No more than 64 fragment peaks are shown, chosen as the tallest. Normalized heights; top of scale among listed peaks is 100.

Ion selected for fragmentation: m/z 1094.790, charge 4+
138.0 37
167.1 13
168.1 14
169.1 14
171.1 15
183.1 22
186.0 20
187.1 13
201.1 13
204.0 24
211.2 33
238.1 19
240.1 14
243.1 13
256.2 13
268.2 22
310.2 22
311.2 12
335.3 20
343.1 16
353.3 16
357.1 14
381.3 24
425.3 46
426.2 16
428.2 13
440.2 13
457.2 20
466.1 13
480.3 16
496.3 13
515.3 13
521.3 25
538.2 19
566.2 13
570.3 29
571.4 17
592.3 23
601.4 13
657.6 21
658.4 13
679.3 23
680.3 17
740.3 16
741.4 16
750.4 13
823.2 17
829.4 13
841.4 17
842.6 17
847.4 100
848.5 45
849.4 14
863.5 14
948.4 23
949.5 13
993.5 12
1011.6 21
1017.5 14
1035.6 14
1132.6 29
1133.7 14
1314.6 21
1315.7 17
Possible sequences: unidentified

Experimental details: The origin of the sample is Mus musculus. The data come from Orbitrap Fusion Lumos. MS2 resolution: low (0.5 m/z tolerance).